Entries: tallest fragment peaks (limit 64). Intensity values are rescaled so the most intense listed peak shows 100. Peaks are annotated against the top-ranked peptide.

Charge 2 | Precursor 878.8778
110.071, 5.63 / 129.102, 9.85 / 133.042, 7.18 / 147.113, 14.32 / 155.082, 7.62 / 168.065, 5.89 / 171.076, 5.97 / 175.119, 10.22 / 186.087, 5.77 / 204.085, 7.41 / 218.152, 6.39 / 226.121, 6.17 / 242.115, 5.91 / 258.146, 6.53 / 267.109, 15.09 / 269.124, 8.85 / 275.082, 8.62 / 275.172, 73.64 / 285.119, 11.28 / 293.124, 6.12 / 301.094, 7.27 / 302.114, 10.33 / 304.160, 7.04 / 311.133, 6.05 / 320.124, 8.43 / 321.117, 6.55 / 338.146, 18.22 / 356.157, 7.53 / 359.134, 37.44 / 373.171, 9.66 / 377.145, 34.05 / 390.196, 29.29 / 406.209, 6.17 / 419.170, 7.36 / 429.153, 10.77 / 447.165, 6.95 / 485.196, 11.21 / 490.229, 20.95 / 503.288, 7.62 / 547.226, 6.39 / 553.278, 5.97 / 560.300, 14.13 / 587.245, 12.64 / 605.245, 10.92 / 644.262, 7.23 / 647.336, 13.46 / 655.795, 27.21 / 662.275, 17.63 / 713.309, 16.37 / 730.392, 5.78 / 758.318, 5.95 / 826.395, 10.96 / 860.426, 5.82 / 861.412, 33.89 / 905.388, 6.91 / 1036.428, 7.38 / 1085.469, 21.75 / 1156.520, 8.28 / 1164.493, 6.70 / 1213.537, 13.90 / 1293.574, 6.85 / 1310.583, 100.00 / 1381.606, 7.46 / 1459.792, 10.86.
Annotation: 147.113 is y1 +K; 275.172 is y2 +Q; 406.209 is y3 +M; 553.278 is y4 +F; 713.309 is y5 +C(cam); 826.395 is y6 +I; 1085.469 is y9 +GSD; 1156.520 is y10 +A; 1213.537 is y11 +G; 1310.583 is y12 +P; 655.795 is y12(2+); 1381.606 is y13 +A; 275.082 is b3 +GGC(cam); 447.165 is b5 +TA; 129.102 is y1-18; 258.146 is y2-17; 1293.574 is y12-17; 429.153 is b5-18; 419.170 is a5; 186.087 is internal GAG; 226.121 is internal APG; 373.171 is internal GSDI; 485.196 is internal PGAGSD; 133.042 is Imm-C(cam)
Peptide call: GGC(cam)TAPGAGSDIC(cam)FMQK [0.99]
Chemical formula: C71H113N21O25S3
Matched intensity: 47%
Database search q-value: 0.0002
From protein: Plakophilin-1 (PKP1, G3N156)
Precursor neutral mass: 1755.741 Da

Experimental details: Origin (species): Bos taurus. Rumen epithelium ground in liquid nitrogen, lysed in urea buffer, reduced, alkylated, acetone precipitated, trypsin digested and C18 desalted. Label-free nanoLC-MS/MS on a C18 column with a Q Exactive HF, data-dependent top-40 HCD. Cleavage enzyme: trypsin. For these measurements the instrument was Q Exactive HF and fragmentation was done by HCD.